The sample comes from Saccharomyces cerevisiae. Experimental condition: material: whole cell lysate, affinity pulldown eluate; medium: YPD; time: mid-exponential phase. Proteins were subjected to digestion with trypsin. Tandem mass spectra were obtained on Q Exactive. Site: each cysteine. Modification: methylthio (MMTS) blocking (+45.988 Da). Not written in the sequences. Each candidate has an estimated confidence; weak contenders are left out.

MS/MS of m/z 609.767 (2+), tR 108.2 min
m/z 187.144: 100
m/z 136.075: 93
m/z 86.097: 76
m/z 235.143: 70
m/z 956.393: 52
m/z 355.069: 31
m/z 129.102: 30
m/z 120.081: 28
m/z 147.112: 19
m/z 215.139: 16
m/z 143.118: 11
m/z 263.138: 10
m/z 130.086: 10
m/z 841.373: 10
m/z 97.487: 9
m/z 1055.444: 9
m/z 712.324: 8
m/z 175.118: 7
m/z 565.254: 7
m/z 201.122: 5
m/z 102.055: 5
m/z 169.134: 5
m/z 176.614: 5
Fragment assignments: 175.12 -> y1 +R; 565.25 -> y4 +CLQ; 712.32 -> y5 +F; 841.37 -> y6 +E; 956.39 -> y7 +D; 263.14 -> b2 +YV; 235.14 -> a2; 86.10 -> imm L/I; 102.06 -> imm E; 120.08 -> imm F; 136.08 -> imm Y
Top hit: YVDEFCLQR (0.99)
Protein: Uncharacterized protein YOL098C (YOL098C, Q12496) | Protein positions: 947-955 | Protein's organism: Saccharomyces cerevisiae | Precursor neutral mass: 1217.519 Da | Order not fixed by the main ion series: Y1-V2, C6-Q8